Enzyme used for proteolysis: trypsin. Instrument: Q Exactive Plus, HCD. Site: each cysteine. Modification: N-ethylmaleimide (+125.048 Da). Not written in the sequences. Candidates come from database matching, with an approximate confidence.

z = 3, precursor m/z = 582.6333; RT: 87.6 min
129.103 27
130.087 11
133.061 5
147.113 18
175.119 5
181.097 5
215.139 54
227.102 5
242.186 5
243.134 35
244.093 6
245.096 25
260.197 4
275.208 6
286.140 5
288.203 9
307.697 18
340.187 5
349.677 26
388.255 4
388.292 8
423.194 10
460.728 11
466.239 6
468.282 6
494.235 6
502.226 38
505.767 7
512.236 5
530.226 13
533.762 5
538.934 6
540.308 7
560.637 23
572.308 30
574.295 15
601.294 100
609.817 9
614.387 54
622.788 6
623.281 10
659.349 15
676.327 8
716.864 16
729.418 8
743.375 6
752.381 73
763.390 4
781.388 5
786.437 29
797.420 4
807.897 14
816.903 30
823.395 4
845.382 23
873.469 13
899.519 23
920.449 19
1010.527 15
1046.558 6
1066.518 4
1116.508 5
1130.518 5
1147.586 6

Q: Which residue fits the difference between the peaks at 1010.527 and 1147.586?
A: The residue matching the gap of 137.059 is histidine (H), residue mass 137.059.

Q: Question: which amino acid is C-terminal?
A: Lysine, symbol K.

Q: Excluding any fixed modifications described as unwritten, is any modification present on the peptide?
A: No modification to report.

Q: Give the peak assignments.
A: 129.103 [y1-H2O] | 130.087 [y1-NH3] | 147.113 [y1] | 215.139 [a2] | 242.186 [y2-H2O] | 243.134 [b2] | 244.093 [int(DQ)] | 260.197 [y2] | 286.140 [int(ADV)] | 388.255 [y3] | 505.767 [y9^2] | 574.295 [y10^2] | 609.817 [y11^2] | 659.349 [y12^2] | 716.864 [y13^2] | 743.375 [y14-H2O^2] | 752.381 [y14^2] | 807.897 [y15-H2O^2] | 816.903 [y15^2] | 873.469 [y8] | 1010.527 [y9] | 1147.586 [y10]

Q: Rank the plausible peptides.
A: {"LEADVAHHGELADQLK": "firm"}

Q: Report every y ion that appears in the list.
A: y1, y2, y3, y8, y9, y10, y11, y12, y13, y14 and y15.